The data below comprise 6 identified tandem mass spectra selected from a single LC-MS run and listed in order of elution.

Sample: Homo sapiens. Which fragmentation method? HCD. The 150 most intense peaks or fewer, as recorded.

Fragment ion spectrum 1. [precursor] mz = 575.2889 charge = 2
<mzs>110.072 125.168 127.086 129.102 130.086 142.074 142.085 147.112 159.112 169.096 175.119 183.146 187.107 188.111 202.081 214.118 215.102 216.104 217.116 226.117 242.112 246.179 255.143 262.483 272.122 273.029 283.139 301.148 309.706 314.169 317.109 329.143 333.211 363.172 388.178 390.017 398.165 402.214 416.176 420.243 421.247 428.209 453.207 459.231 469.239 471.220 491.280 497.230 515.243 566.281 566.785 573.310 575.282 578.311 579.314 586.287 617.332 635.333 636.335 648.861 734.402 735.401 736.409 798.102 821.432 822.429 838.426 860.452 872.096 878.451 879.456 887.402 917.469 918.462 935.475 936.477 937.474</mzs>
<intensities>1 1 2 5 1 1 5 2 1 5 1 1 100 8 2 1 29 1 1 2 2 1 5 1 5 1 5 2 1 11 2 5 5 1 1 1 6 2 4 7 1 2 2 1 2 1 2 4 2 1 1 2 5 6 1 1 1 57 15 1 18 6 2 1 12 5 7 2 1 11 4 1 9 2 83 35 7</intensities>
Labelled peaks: 147.112 [y1+] | 246.179 [y2+] | 333.211 [y3+] | 420.243 [y4+] | 491.280 [y5+] | 578.311 [y6+] | 635.333 [y7+] | 734.402 [y8+] | 821.432 [y9+] | 878.451 [y10+] | 935.475 [y11+] | 215.102 [b2+] | 272.122 [b3+] | 329.143 [b4+] | 416.176 [b5+] | 515.243 [b6+] | 129.102 [y1-H2O+] | 130.086 [y1-NH3+] | 402.214 [y9-H2O++] | 917.469 [y11-H2O+] | 459.231 [y11-H2O++] | 398.165 [b5-H2O+] | 497.230 [b6-H2O+] | 187.107 [a2+] | 301.148 [a4+] | 388.178 [a5+] | 566.281 [parent-H2O++] | 202.081 [GGS internal] | 214.118 [VGG internal] | 188.111 [a2+ isotope] | 216.104 [b2+ isotope] | 421.247 [y4+ isotope] | 566.785 [parent-H2O++ isotope] | 579.314 [y6+ isotope] | 636.335 [y7+ isotope] | 735.401 [y8+ isotope] | 736.409 [y8+ 2nd isotope] | 822.429 [y9+ isotope] | 879.456 [y10+ isotope] | 936.477 [y11+ isotope] | 937.474 [y11+ 2nd isotope]
Matches:
  DVGGSVGSASSVK, probability 99%
Mods: none
Formula: C46H80N14O20
Precursor error: -3.5 ppm
Explained intensity: 85%
From protein: Rab-like protein 3 (RABL3, Q5HYI8)
Order not fixed by the main ion series: D1-V2

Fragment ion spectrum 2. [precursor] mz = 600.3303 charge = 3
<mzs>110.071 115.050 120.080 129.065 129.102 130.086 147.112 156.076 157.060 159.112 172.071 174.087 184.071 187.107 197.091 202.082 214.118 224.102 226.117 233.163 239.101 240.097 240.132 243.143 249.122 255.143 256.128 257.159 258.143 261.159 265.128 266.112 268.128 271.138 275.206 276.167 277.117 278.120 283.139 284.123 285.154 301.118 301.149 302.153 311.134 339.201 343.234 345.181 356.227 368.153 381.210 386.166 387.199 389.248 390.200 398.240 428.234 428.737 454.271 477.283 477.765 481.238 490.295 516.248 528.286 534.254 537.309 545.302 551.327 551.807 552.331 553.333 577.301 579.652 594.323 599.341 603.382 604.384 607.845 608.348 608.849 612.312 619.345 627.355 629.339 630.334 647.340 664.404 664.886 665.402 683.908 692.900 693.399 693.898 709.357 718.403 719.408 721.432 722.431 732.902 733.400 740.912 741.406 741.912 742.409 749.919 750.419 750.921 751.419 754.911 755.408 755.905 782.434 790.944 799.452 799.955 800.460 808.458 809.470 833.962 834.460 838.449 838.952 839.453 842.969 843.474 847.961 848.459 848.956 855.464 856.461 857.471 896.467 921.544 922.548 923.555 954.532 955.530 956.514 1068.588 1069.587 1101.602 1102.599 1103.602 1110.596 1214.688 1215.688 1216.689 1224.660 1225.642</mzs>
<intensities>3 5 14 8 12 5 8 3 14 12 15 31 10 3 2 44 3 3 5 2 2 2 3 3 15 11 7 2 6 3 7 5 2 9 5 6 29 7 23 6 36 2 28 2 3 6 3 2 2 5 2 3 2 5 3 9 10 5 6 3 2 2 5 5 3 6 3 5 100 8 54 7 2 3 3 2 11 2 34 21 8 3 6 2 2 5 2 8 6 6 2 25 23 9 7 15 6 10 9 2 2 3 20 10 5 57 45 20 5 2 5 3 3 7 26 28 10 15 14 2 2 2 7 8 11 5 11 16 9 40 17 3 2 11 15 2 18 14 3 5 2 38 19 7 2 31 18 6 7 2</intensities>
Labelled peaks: 147.112 [y1+] | 275.206 [y2+] | 389.248 [y3+] | 490.295 [y4+] | 603.382 [y5+] | 718.403 [y6+] | 855.464 [y7+] | 428.234 [y7++] | 954.532 [y8+] | 477.765 [y8++] | 1101.602 [y9+] | 1214.688 [y10+] | 607.845 [y10++] | 692.900 [y12++] | 749.919 [y13++] | 799.452 [y14++] | 842.969 [y15++] | 202.082 [b2+] | 301.149 [b3+] | 129.102 [y1-H2O+] | 130.086 [y1-NH3+] | 740.912 [y13-H2O++] | 741.406 [y13-NH3++] | 790.944 [y14-NH3++] | 833.962 [y15-H2O++] | 184.071 [b2-H2O+] | 283.139 [b3-H2O+] | 284.123 [b3-NH3+] | 174.087 [a2+] | 594.323 [parent-H2O+++] | 159.112 [SV-CO internal] | 172.071 [NG internal] | 187.107 [SV internal] | 214.118 [VN internal] | 233.163 [IF-CO internal] | 243.143 [NK internal] | 261.159 [IF internal] | 271.138 [VNG internal] | 285.154 [NGI internal] | 398.240 [NGII internal] | 110.071 [H immonium] | 120.080 [F immonium] | 302.153 [b3+ isotope] | 428.737 [y7++ isotope] | 604.384 [y5+ isotope] | 608.348 [y10++ isotope] | 608.849 [y10++ 2nd isotope] | 693.399 [y12++ isotope] | 693.898 [y12++ 2nd isotope] | 719.408 [y6+ isotope] | 741.912 [y13-NH3++ isotope] | 742.409 [y13-NH3++ 2nd isotope] | 750.419 [y13++ isotope] | 750.921 [y13++ 2nd isotope] | 751.419 [y13++ 3rd isotope] | 799.955 [y14++ isotope] | 800.460 [y14++ 2nd isotope] | 834.460 [y15-H2O++ isotope] | 843.474 [y15++ isotope] | 856.461 [y7+ isotope] | 857.471 [y7+ 2nd isotope] | 955.530 [y8+ isotope] | 1102.599 [y9+ isotope] | 1103.602 [y9+ 2nd isotope] | 1215.688 [y10+ isotope] | 1216.689 [y10+ 2nd isotope]
Matches:
  NSVNGIIFVHDLTNKK, probability 99%
Mods: none
Formula: C80H131N23O24
Precursor error: -2.6 ppm
Explained intensity: 61%
From protein: Rab-like protein 3 (RABL3, Q5HYI8)
Order not fixed by the main ion series: G5-I6

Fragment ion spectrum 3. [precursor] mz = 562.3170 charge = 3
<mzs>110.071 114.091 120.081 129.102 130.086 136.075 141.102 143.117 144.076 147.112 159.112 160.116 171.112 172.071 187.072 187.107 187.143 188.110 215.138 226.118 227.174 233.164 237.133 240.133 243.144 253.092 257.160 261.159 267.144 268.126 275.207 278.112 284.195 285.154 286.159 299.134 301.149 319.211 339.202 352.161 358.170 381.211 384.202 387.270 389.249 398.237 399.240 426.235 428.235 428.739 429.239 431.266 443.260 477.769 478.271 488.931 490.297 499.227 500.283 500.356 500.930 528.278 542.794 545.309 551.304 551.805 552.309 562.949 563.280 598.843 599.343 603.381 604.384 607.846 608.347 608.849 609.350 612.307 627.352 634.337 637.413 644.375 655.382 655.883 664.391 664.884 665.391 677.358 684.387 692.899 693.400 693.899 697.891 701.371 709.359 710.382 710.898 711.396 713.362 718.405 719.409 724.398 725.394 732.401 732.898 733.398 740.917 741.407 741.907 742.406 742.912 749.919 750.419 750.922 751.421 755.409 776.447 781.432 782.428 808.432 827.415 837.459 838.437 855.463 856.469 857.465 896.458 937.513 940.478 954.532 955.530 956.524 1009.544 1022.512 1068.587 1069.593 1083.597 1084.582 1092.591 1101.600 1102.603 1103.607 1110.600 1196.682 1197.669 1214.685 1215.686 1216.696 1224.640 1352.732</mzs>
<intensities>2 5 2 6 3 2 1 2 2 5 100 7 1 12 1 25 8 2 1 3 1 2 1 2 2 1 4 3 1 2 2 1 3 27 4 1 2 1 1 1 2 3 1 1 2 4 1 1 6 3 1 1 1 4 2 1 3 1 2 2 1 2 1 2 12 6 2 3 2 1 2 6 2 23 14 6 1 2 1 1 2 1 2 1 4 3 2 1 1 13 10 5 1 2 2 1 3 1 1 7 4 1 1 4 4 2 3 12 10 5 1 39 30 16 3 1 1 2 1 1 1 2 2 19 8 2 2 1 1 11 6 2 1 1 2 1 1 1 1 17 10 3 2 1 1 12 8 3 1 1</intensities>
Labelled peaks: 147.112 [y1+] | 275.207 [y2+] | 389.249 [y3+] | 490.297 [y4+] | 603.381 [y5+] | 718.405 [y6+] | 855.463 [y7+] | 428.235 [y7++] | 954.532 [y8+] | 477.769 [y8++] | 1101.600 [y9+] | 551.304 [y9++] | 1214.685 [y10+] | 607.846 [y10++] | 664.391 [y11++] | 692.899 [y12++] | 749.919 [y13++] | 500.283 [y13+++] | 187.107 [b2+] | 301.149 [b3+] | 358.170 [b4+] | 129.102 [y1-H2O+] | 130.086 [y1-NH3+] | 837.459 [y7-H2O+] | 838.437 [y7-NH3+] | 937.513 [y8-NH3+] | 1083.597 [y9-H2O+] | 1084.582 [y9-NH3+] | 542.794 [y9-NH3++] | 1196.682 [y10-H2O+] | 598.843 [y10-H2O++] | 655.382 [y11-H2O++] | 684.387 [y12-NH3++] | 740.917 [y13-H2O++] | 741.407 [y13-NH3++] | 159.112 [a2+] | 143.117 [GI-CO internal] | 144.076 [NG-CO internal] | 171.112 [GI internal] | 172.071 [NG internal] | 187.143 [LT-CO internal] | 215.138 [LT internal] | 227.174 [II internal] | 233.164 [IF-CO internal] | 237.133 [VH internal] | 243.144 [NK internal] | 253.092 [HD internal] | 261.159 [IF internal] | 284.195 [GII internal] | 285.154 [NGI internal] | 352.161 [VHD internal] | 384.202 [FVH internal] | 398.237 [NGII internal] | 431.266 [GIIF internal] | 499.227 [FVHD internal] | 110.071 [H immonium] | 120.081 [F immonium] | 160.116 [a2+ isotope] | 188.110 [b2+ isotope] | 286.159 [NGI internal isotope] | 399.240 [NGII internal isotope] | 428.739 [y7++ isotope] | 429.239 [y7++ 2nd isotope] | 478.271 [y8++ isotope] | 551.805 [y9++ isotope] | 552.309 [y9++ 2nd isotope] | 599.343 [y10-H2O++ isotope] | 604.384 [y5+ isotope] | 608.347 [y10++ isotope] | 608.849 [y10++ 2nd isotope] | 609.350 [y10++ 3rd isotope] | 655.883 [y11-H2O++ isotope] | 693.400 [y12++ isotope] | 693.899 [y12++ 2nd isotope] | 719.409 [y6+ isotope] | 741.907 [y13-NH3++ isotope] | 742.406 [y13-NH3++ 2nd isotope] | 742.912 [y13-NH3++ 3rd isotope] | 750.419 [y13++ isotope] | 750.922 [y13++ 2nd isotope] | 751.421 [y13++ 3rd isotope] | 856.469 [y7+ isotope] | 857.465 [y7+ 2nd isotope] | 955.530 [y8+ isotope] | 1102.603 [y9+ isotope] | 1103.607 [y9+ 2nd isotope] | 1215.686 [y10+ isotope] | 1216.696 [y10+ 2nd isotope]
Matches:
  SVNGIIFVHDLTNKK, probability 99%
Mods: none
Formula: C76H125N21O22
Precursor error: -1.0 ppm
Explained intensity: 86%
From protein: Rab-like protein 3 (RABL3, Q5HYI8)
Order not fixed by the main ion series: S1-V2

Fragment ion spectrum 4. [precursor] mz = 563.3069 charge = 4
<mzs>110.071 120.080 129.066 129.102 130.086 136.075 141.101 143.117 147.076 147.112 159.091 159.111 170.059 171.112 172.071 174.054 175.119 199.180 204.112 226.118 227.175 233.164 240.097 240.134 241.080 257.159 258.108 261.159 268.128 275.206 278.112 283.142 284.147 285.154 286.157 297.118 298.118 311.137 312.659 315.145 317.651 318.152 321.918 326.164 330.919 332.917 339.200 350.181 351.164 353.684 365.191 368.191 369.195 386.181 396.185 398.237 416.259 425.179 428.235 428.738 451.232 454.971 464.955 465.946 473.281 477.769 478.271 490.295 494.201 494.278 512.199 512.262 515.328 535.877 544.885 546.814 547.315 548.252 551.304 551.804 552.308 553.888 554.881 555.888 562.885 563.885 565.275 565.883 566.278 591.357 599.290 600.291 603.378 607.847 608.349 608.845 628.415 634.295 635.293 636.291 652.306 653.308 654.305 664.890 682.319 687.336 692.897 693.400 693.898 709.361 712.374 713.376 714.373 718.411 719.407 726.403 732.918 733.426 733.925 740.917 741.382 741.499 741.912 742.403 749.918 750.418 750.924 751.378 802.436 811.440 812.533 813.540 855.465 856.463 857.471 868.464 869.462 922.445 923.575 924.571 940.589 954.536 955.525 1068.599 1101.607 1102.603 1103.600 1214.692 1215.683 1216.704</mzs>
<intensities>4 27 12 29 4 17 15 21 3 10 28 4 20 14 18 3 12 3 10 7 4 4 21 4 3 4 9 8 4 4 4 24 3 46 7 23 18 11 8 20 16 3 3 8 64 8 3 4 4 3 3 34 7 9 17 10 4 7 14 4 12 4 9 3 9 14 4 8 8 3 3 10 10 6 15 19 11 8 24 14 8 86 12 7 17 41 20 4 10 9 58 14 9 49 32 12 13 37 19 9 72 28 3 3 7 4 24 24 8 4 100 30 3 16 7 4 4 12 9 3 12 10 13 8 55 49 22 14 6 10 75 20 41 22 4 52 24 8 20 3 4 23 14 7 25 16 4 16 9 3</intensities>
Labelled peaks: 147.112 [y1+] | 275.206 [y2+] | 490.295 [y4+] | 603.378 [y5+] | 718.411 [y6+] | 855.465 [y7+] | 428.235 [y7++] | 954.536 [y8+] | 477.769 [y8++] | 1101.607 [y9+] | 551.304 [y9++] | 1214.692 [y10+] | 607.847 [y10++] | 692.897 [y12++] | 749.918 [y13++] | 129.102 [y1-H2O+] | 130.086 [y1-NH3+] | 740.917 [y13-H2O++] | 548.252 [b4-H2O+] | 261.159 [a2+] | 285.154 [NGI internal] | 398.237 [NGII internal] | 425.179 [FYN internal] | 110.071 [H immonium] | 120.080 [F immonium] | 136.075 [Y immonium] | 286.157 [NGI internal isotope] | 428.738 [y7++ isotope] | 478.271 [y8++ isotope] | 551.804 [y9++ isotope] | 552.308 [y9++ 2nd isotope] | 608.349 [y10++ isotope] | 608.845 [y10++ 2nd isotope] | 693.400 [y12++ isotope] | 693.898 [y12++ 2nd isotope] | 750.418 [y13++ isotope] | 750.924 [y13++ 2nd isotope] | 856.463 [y7+ isotope] | 857.471 [y7+ 2nd isotope] | 1102.603 [y9+ isotope] | 1103.600 [y9+ 2nd isotope]
Matches:
  (ac)-VFYNSVNGIIFVHDLTNKK, probability 90%
Mods: acetylation on the N-terminus
Formula: C105H160N26O29
Precursor error: +6.2 ppm
Explained intensity: 31%
From protein: Rab-like protein 3 (RABL3, Q5HYI8)
Order not fixed by the main ion series: V1-V6, G8-I9, T16-N17

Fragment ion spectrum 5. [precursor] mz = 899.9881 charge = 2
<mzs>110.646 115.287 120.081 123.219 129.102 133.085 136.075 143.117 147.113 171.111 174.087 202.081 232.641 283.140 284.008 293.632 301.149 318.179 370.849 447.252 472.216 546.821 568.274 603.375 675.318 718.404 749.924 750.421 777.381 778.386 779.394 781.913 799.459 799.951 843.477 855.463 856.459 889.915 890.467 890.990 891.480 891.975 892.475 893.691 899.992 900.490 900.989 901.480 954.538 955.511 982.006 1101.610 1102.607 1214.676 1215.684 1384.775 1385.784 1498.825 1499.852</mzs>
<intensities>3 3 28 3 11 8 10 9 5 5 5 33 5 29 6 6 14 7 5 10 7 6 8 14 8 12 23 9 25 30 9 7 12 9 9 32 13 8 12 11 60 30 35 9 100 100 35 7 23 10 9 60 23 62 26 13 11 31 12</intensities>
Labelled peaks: 147.113 [y1+] | 603.375 [y5+] | 718.404 [y6+] | 855.463 [y7+] | 954.538 [y8+] | 1101.610 [y9+] | 1214.676 [y10+] | 1384.775 [y12+] | 1498.825 [y13+] | 749.924 [y13++] | 799.459 [y14++] | 202.081 [b2+] | 301.149 [b3+] | 472.216 [b5+] | 129.102 [y1-H2O+] | 283.140 [b3-H2O+] | 568.274 [b6-NH3+] | 174.087 [a2+] | 890.990 [parent-H2O++] | 891.480 [parent-NH3++] | 899.992 [parent++] | 143.117 [GI-CO internal] | 171.111 [GI internal] | 120.081 [F immonium] | 750.421 [y13++ isotope] | 891.975 [parent-NH3++ isotope] | 892.475 [parent-NH3++ 2nd isotope] | 900.490 [parent++ isotope] | 900.989 [parent++ 2nd isotope] | 1102.607 [y9+ isotope] | 1215.684 [y10+ isotope] | 1385.784 [y12+ isotope]
Matches:
  NSVNGIIFVHDLTNKK, probability 99%
Mods: none
Formula: C80H131N23O24
Precursor error: -6.7 ppm
Explained intensity: 78%
From protein: Rab-like protein 3 (RABL3, Q5HYI8)
Order not fixed by the main ion series: N1-S2, L12-K15

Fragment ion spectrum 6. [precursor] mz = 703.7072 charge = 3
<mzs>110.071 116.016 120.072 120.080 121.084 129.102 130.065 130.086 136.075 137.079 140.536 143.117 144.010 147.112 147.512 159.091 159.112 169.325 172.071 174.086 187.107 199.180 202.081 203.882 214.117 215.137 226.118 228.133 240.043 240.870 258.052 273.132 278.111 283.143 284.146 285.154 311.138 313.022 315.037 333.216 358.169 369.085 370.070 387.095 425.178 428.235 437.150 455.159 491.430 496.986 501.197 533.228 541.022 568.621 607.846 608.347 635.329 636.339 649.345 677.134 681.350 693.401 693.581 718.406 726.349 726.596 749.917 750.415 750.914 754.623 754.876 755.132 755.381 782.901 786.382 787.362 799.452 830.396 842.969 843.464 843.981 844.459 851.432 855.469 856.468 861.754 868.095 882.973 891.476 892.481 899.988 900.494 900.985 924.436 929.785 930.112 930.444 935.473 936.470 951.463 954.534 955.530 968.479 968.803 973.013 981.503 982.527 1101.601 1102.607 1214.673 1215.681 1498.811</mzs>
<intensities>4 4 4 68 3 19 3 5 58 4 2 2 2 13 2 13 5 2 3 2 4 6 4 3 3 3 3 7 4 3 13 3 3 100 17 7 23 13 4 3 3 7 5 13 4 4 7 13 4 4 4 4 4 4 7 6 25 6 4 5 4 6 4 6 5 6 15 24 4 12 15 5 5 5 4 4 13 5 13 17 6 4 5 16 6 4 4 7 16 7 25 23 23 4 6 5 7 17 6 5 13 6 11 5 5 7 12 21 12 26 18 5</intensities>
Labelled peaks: 147.112 [y1+] | 718.406 [y6+] | 855.469 [y7+] | 428.235 [y7++] | 954.534 [y8+] | 1101.601 [y9+] | 1214.673 [y10+] | 607.846 [y10++] | 749.917 [y13++] | 799.452 [y14++] | 842.969 [y15++] | 899.988 [y16++] | 311.138 [b2+] | 425.178 [b3+] | 129.102 [y1-H2O+] | 130.086 [y1-NH3+] | 891.476 [y16-NH3++] | 283.143 [a2+] | 159.112 [SV-CO internal] | 172.071 [NG internal] | 174.086 [NS-CO internal] | 187.107 [SV internal] | 202.081 [NS internal] | 214.117 [VN internal] | 215.137 [LT internal] | 278.111 [YN internal] | 285.154 [NGI internal] | 358.169 [SVNG internal] | 110.071 [H immonium] | 120.080 [F immonium] | 136.075 [Y immonium] | 121.084 [F immonium isotope] | 137.079 [Y immonium isotope] | 284.146 [a2+ isotope] | 608.347 [y10++ isotope] | 750.415 [y13++ isotope] | 750.914 [y13++ 2nd isotope] | 843.464 [y15++ isotope] | 856.468 [y7+ isotope] | 900.494 [y16++ isotope] | 955.530 [y8+ isotope] | 1102.607 [y9+ isotope] | 1215.681 [y10+ isotope]
Matches:
  FYNSVNGIIFVHDLTNKK, probability 99%
Mods: none
Formula: C98H149N25O27
Precursor error: -2.7 ppm
Explained intensity: 60%
From protein: Rab-like protein 3 (RABL3, Q5HYI8)
Order not fixed by the main ion series: F1-Y2, N6-I8, D13-K17